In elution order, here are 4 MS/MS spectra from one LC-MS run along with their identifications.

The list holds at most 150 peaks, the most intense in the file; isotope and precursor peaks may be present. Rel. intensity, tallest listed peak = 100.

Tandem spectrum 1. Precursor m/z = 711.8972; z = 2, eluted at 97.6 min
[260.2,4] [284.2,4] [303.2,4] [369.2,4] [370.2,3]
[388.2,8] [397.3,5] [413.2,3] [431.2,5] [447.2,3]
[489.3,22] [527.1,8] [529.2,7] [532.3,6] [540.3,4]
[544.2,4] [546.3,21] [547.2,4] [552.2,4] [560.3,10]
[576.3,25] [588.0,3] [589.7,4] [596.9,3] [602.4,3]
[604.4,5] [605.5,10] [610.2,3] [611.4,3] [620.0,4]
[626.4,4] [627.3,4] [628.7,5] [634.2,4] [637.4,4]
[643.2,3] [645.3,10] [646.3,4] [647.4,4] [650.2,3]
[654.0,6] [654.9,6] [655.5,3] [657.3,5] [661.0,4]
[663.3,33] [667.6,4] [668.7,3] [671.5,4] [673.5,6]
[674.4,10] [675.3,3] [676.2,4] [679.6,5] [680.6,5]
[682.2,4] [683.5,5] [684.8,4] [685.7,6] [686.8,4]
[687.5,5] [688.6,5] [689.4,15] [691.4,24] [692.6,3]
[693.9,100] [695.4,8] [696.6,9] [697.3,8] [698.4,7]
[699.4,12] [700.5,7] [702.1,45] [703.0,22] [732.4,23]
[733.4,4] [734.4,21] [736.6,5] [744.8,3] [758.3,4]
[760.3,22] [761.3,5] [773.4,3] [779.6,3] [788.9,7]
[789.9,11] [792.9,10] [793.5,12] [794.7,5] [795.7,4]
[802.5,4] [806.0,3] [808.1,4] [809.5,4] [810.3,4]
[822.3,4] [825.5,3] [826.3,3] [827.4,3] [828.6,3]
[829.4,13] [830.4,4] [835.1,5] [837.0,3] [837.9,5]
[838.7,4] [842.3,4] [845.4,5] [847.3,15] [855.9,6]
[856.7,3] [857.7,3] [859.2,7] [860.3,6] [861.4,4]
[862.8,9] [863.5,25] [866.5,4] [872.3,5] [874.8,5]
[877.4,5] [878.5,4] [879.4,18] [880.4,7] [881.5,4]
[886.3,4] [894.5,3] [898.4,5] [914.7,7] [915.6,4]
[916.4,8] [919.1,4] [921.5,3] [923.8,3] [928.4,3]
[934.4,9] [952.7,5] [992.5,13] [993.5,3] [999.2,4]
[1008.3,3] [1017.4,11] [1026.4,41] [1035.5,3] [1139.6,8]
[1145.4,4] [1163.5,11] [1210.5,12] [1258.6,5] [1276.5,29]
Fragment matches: 1026.4 [y9], 663.3 [y6], 1276.5 [b12], 863.5 [y8], 576.3 [y5], 732.4 [a7], 760.3 [b7], 489.3 [y4], 734.4 [y7], 689.4 [b6], 847.3 [b8], 829.4 [b8-H2O], 1210.5 [y11], 1017.4 [b10-H2O], 1163.5 [b11], 560.3 [b5], 645.3 [y6-H2O], 934.4 [b9], 388.2 [y3], 1139.6 [y10], 916.4 [b9-H2O], 532.3 [a5], 1258.6 [b12-H2O], 845.4 [y8-H2O], 397.3 [b4], 761.3 [b7 M+1], 830.4 [b8-H2O M+1], 369.2 [a4], 284.2 [b3], 260.2 [y2], 1035.5 [b10]
Likeliest peptide: VLALYEASSTQIK
Assignment confidence: almost certain
Residues whose order the peaks leave open: V1-L2

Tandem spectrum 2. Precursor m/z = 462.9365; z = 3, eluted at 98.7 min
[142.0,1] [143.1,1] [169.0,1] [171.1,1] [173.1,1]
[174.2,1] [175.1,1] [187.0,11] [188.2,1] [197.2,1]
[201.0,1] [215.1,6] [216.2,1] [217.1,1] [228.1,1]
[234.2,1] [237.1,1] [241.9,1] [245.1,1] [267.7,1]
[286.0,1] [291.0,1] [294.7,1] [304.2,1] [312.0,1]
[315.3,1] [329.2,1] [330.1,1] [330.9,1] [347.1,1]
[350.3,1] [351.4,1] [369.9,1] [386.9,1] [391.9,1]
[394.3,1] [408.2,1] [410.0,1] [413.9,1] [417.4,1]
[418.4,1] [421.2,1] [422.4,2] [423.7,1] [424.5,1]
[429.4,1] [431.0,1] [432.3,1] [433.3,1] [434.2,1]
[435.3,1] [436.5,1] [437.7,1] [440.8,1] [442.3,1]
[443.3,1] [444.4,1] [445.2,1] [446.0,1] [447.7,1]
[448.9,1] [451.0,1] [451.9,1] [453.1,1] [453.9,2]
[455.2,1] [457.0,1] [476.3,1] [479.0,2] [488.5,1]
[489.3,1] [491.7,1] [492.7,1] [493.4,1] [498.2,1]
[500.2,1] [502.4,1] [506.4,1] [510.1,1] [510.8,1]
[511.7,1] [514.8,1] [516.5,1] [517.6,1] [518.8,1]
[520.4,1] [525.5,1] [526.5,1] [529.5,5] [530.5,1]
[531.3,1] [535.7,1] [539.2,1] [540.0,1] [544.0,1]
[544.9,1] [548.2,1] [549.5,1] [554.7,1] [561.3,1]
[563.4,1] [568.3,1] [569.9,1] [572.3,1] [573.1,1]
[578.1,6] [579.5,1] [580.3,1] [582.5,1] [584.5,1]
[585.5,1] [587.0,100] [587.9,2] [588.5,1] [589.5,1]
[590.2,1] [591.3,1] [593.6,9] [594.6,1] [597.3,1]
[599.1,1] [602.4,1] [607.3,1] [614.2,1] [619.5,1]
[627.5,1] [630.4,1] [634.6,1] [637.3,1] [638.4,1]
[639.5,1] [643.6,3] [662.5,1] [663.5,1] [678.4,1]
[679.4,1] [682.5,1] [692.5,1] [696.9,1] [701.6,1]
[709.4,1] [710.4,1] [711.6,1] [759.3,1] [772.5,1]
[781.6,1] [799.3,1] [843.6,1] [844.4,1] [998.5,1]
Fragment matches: 587.0 [y11++], 187.0 [a2], 215.1 [b2], 529.5 [y10++], 643.6 [y12++]
Likeliest peptide: TLDTLAAIVGKER
Assignment confidence: almost certain
Residues whose order the peaks leave open: T4-R13

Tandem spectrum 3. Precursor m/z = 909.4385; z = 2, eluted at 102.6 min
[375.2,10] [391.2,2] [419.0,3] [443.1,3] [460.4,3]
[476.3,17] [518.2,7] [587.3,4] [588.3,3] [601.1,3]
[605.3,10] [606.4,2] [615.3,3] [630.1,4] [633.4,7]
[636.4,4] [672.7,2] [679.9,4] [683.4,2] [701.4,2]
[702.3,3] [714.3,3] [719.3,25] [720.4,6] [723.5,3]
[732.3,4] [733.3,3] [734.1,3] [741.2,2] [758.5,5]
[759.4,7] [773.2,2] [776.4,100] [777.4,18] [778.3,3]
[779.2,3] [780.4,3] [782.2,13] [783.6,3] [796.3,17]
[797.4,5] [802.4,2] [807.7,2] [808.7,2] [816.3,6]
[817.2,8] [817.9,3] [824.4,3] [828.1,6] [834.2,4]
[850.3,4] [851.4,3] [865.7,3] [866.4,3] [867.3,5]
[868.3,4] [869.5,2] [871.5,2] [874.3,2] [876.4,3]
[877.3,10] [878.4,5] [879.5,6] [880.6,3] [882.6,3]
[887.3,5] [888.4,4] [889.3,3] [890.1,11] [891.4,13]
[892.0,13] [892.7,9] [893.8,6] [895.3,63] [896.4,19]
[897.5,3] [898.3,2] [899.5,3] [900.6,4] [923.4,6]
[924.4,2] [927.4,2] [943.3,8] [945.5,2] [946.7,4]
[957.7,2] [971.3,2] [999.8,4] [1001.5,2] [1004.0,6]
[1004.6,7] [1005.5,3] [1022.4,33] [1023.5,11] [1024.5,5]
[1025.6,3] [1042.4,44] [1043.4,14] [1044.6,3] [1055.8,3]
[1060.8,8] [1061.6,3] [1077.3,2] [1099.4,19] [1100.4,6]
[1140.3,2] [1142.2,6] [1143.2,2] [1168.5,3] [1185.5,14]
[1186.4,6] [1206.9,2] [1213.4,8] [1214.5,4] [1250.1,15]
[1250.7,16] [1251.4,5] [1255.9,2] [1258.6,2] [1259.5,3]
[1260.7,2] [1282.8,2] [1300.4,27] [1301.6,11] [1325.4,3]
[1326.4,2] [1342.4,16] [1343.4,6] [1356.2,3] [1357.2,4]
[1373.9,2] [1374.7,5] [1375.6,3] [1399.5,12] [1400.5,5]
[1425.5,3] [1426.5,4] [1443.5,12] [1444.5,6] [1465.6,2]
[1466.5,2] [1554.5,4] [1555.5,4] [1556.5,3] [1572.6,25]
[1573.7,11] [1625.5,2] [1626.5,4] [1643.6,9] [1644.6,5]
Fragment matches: 776.4 [y7], 895.3 [b8], 1042.4 [b9], 1022.4 [y9], 1300.4 [y11], 719.3 [y6], 1572.6 [b14], 896.4 [b8 M+1], 1099.4 [b10], 777.4 [y7 M+1], 796.3 [b7], 476.3 [y4], 1342.4 [b12], 1043.4 [b9 M+1], 1185.5 [y10], 782.2 [y13++], 1443.5 [b13], 1399.5 [y12], 1301.6 [y11 M+1], 1023.5 [y9 M+1], 1573.7 [b14 M+1], 605.3 [y5 or a6], 877.3 [b8-H2O], 375.2 [y3], 1643.6 [b15], 817.2 [y14++], 1213.4 [b11], 518.2 [b5], 1100.4 [b10 M+1], 923.4 [y8], 1186.4 [y10 M+1], 1444.5 [b13 M+1], 720.4 [y6 M+1], 1343.4 [b12 M+1], 1644.6 [b15 M+1], 797.4 [b7 M+1], 878.4 [b8-H2O M+1], 1400.5 [y12 M+1], 1554.5 [b14-H2O], 1214.5 [b11 M+1], 615.3 [b6-H2O], 1168.5 [y10-NH3], 419.0 [b4], 1425.5 [b13-H2O], 391.2 [a4], 924.4 [y8 M+1]
Likeliest peptide: ALAYVDYVFGNETEAR
Assignment confidence: almost certain
Residues whose order the peaks leave open: A1-L2

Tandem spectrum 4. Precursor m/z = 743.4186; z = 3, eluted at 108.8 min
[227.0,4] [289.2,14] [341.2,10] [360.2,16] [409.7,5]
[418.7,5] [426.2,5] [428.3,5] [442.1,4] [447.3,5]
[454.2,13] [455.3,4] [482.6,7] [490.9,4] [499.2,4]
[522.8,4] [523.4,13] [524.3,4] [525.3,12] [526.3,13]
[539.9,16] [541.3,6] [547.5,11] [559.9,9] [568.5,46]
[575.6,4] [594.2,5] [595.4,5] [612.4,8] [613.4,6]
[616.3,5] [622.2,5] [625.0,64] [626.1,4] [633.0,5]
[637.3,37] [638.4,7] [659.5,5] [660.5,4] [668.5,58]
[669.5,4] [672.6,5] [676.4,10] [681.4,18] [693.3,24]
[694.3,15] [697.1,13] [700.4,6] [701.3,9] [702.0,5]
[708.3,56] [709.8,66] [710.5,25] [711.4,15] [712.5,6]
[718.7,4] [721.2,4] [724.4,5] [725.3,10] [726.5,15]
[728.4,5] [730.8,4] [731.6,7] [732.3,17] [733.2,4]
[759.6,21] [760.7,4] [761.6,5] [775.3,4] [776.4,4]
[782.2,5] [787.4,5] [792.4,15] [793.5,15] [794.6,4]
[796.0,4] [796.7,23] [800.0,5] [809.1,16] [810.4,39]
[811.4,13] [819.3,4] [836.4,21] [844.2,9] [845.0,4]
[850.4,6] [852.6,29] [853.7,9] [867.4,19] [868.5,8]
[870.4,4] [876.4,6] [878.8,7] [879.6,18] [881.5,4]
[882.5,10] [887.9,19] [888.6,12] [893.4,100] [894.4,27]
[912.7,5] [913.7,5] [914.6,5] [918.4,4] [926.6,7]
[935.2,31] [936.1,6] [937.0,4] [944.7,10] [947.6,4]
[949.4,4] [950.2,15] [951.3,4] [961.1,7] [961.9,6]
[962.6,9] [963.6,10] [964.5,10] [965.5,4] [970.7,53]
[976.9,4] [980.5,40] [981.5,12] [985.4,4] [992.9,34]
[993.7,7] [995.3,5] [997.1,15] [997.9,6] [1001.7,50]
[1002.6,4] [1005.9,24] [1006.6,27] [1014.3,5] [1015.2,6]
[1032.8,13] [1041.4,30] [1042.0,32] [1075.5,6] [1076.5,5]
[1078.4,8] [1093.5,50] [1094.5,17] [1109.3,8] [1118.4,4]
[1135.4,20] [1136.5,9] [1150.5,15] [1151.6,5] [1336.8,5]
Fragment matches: 893.4 [y9], 709.8 [y15++], 625.0 [y13++], 668.5 [b14++], 708.3 [y7], 970.7 [b20++], 1093.5 [b11], 1001.7 [y21++], 568.5 [y12++], 980.5 [b10], 810.4 [b8], 637.3 [y6], 1042.0 [b22++], 935.2 [b19++], 852.6 [y18++], 894.4 [y9 M+1], 1005.9 [b21++], 693.3 [b7-H2O], 796.7 [b17++], 759.6 [y16++], 836.4 [y8], 1135.4 [y12], 867.4 [b9], 887.9 [y19++], 681.4 [y14++], 1094.5 [b11 M+1], 360.2 [y4], 539.9 [y11++], 809.1 [y17++], 997.1 [b21-H2O++], 1150.5 [b12], 792.4 [b8-H2O], 289.2 [y3], 697.1 [b15++], 811.4 [b8 M+1], 454.2 [b4], 523.4 [y5], 525.3 [b5], 981.5 [b10 M+1], 547.5 [b11++], 963.6 [b10-NH3], 944.7 [y20++], 341.2 [b3], 962.6 [b10-H2O], 1136.5 [y12 M+1], 1078.4 [y11], 868.5 [b9 M+1], 612.4 [b6], 638.4 [y6 M+1], 1151.6 [b12 M+1], 227.0 [b2], 455.3 [b4 M+1], 524.3 [y5 M+1]
Likeliest peptide: IINIASVVGLIGNAGQANYAAAK
Assignment confidence: almost certain
Residues whose order the peaks leave open: N13-A14

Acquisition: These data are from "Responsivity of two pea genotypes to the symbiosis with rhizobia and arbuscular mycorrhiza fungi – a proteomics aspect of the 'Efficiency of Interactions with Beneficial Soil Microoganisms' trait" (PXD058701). Material from Lathyrus oleraceus was analysed. Roots ground frozen, phenol extraction with methanol/ammonium acetate precipitation, TCEP/iodoacetamide, trypsin digestion, C18 stage-tip cleanup; label-free nanoLC (PepMap C18) DDA on LTQ-Orbitrap XL. Experimental condition: strain: k-3358 (low responsive); material: root; treatment: Rhizobium leguminosarum bv. viciae RCAM 1026 + arbuscular mycorrhizal fungi; time: 4 weeks growth; medium: non-sterile soil. Proteins were digested with trypsin. Ion dissociation was performed by CID. Expect fragment mass errors of up to 0.5 m/z.